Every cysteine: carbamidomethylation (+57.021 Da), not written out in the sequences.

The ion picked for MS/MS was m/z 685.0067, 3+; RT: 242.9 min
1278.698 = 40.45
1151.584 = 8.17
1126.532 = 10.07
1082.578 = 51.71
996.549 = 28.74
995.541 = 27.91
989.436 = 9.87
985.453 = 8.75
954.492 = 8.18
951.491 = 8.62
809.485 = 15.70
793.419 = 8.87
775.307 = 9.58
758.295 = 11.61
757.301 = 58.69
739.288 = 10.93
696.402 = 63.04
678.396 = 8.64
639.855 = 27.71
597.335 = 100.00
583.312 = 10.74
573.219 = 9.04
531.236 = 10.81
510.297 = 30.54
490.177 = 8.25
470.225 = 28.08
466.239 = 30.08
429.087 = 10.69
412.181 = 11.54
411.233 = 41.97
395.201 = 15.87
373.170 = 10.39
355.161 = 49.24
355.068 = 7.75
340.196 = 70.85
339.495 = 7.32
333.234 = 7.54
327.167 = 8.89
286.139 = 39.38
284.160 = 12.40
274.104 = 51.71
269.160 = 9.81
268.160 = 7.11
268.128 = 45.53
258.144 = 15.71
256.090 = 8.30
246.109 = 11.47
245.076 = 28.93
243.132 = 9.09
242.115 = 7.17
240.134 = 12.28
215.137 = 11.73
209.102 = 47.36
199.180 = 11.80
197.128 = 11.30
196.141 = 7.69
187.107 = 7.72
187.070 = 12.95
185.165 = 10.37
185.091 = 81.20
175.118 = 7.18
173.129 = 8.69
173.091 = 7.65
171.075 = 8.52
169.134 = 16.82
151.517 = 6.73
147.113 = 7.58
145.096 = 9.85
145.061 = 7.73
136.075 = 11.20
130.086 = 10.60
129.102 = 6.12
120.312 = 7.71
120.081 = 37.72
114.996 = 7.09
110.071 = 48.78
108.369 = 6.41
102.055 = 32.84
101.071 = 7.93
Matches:
1. (+42.01)-AATSGTDEPVSGELVSVAHAL, 99%
Modified residues: acetylation on the N-terminus
Theoretical neutral mass: 2052.0011 Da
Precursor error: -1.4 ppm
Matched intensity: 76%
Source protein: Protein PBDC1 (PBDC1, Q9BVG4)
Order not fixed by the main ion series: A1-A2, G5-T6, D7-E8, P9-V10, G12-E13, H19-L21
What each peak is: {"102.06": "imm. E", "110.07": "imm. H", "145.06": "internal-SG", "145.10": "internal-AT-CO", "169.13": "internal-PV-CO", "173.09": "internal-AT", "185.09": "b2", "187.07": "internal-GE", "187.11": "internal-VS", "197.13": "internal-PV", "209.10": "internal-AH", "215.14": "internal-EL-CO", "243.13": "internal-EL", "245.08": "internal-DE", "246.11": "internal-TSG", "256.09": "internal-GTD-H2O", "258.14": "a3", "268.13": "b3-H2O", "274.10": "internal-GTD", "284.16": "internal-PVS", "286.14": "b3", "340.20": "y3", "355.16": "b4-H2O", "373.17": "b4", "395.20": "internal-SVAH", "411.23": "y4", "412.18": "b5-H2O", "470.23": "internal-PVSGE", "510.30": "y5", "531.24": "b6", "597.34": "y6", "639.86": "y13^2", "678.40": "y7-H2O", "696.40": "y7", "757.30": "b8-H2O", "775.31": "b8", "809.49": "y8", "995.54": "y10", "996.55": "y10 13C", "1082.58": "y11", "1278.70": "y13"}

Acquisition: The analysed material came from Homo sapiens. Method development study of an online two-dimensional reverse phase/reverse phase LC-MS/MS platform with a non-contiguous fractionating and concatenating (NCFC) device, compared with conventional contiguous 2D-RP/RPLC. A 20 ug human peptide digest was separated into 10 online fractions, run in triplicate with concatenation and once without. Conditions of this sample: fraction: 02. The method of fragmentation was HCD.